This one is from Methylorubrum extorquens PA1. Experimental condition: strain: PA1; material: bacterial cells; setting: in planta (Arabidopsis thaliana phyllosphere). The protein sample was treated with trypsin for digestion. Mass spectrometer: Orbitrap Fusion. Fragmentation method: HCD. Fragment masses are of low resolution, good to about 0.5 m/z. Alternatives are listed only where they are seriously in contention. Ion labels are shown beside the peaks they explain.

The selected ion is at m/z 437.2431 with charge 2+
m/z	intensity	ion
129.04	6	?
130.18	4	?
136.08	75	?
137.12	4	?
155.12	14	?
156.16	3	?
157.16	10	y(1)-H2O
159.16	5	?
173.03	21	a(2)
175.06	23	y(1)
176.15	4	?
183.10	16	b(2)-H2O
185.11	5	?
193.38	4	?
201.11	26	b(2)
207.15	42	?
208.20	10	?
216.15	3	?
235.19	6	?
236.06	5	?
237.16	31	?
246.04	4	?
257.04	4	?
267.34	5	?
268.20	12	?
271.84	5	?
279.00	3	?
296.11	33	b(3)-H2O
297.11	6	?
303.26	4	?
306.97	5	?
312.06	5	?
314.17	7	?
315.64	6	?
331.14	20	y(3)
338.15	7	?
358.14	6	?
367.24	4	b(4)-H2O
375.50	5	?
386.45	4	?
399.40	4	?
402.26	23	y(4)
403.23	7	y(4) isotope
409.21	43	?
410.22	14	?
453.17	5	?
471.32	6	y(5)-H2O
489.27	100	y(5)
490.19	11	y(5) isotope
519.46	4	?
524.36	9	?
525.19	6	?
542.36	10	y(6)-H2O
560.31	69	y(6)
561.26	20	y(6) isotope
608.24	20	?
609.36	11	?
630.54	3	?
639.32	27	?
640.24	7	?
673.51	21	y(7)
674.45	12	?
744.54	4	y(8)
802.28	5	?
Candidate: EALASAGVR
Match probability: 99%
Chemical formula: C36H64N12O13 | Calculated monoisotopic mass: 872.4716 Da | Error: +0.1 ppm | Share of listed intensity explained: 47% | Bonds covered: 7 of 8 | Source protein: Alpha-2-macroglobulin family protein (KEC54_08140, A0AAX3WL24) | Position in protein: 49-57 | Observed mass: 872.472 Da